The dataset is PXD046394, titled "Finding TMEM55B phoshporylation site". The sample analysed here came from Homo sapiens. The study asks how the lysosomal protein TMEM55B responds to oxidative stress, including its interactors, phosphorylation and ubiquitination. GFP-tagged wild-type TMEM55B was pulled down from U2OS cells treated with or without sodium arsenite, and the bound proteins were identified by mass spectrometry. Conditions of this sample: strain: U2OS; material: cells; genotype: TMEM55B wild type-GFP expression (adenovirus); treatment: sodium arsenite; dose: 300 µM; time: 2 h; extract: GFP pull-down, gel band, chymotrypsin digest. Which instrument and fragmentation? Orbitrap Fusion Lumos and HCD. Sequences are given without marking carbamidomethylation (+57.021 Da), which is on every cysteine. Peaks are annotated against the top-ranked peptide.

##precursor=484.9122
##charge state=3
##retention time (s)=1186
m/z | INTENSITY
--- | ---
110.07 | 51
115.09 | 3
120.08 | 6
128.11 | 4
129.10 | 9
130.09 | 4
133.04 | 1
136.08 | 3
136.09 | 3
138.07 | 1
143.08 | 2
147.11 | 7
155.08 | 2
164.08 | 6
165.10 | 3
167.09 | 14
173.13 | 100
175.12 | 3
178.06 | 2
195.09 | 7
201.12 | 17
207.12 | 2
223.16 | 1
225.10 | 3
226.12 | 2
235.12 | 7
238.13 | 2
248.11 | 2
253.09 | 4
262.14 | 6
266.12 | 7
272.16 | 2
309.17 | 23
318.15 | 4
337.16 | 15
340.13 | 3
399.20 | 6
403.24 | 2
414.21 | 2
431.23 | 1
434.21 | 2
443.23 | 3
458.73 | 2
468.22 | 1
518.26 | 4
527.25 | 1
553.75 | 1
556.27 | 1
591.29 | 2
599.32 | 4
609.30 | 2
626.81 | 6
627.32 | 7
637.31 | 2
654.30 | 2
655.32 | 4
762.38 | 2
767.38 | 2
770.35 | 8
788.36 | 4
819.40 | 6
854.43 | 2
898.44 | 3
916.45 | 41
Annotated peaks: 147.11 y1+ +K, 262.14 y2+ +D, 399.20 y3+ +H, 599.32 y5+ +IS, 762.38 y6+ +Y, 819.40 y7+ +G, 916.45 y8+ +P, 458.73 y8++, 591.29 y11++ +AGH, 626.81 y12++ +A, 201.12 b2+ +SL, 272.16 b3+ +A, 854.43 b9+, 129.10 y1-H2O+, 130.09 y1-NH3+, 468.22 y4-H2O+, 898.44 y8-H2O+, 518.26 y9-H2O++, 173.13 a2+, 115.09 internal AA-CO, 143.08 internal AA, 155.08 internal PG, 167.09 internal GH-CO, 195.09 internal GH, 207.12 internal HP-CO, 225.10 internal SH, 235.12 internal HP, 253.09 internal HD, 266.12 internal AGH, 318.15 internal PGY, 337.16 internal AAGH, 340.13 internal SHD, 431.23 internal PGYI, 655.32 internal PGYISH, 110.07 H immonium, 136.08 Y immonium
Rank 1: SLAAGHPGYISHDK
Reliability: firm
Could also be: none
PTMs: none
Chemical formula: C64H97N19O20
Theoretical neutral mass: 1451.7157 Da
Precursor mass error: -0.7 ppm
Protein: Folliculin (FLCN, Q8NFG4)
Protein positions: 87-100
Species: Homo sapiens
Measured neutral mass: 1451.715 Da